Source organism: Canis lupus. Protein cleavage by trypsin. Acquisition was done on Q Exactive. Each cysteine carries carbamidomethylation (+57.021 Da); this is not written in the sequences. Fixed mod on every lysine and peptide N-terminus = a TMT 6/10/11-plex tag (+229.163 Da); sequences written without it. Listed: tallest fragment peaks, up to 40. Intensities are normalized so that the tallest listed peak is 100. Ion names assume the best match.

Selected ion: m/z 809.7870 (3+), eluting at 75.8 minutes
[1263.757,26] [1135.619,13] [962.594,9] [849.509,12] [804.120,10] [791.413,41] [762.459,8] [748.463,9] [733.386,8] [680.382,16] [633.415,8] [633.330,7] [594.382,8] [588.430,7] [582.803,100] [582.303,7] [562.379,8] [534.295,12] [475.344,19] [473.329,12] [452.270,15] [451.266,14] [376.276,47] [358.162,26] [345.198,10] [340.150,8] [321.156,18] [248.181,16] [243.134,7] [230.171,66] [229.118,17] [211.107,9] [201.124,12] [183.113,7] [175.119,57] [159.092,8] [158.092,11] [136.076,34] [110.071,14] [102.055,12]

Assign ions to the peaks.
- 582.803: b6²⁺
- 230.171: cleaved tag
- 376.276: y1
- 1263.757: y9
- 475.344: y2
- 849.509: y5
- 102.055: imm(E)
- 345.198: b1
- 804.120: precursor-NH3³⁺
- 962.594: y6
- 748.463: y4
- 733.386: b9²⁺
- 633.330: b7²⁺
- 588.430: y3

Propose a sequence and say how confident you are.
  DEMSKN[Deamidated]TVTLTCLVK (prob. 0.98)

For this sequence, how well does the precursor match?
Taking 809.7862 as the calculated m/z, the error equals +0.9 ppm.

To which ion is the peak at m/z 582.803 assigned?
m/z 582.803 is b6²⁺: the first 6 residues (DEMSKN), charge 2+.

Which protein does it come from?
Ig-like domain-containing protein (A0A8C0M9B5), residues 439 to 453; the same sequence is also encoded elsewhere (other genes: 9).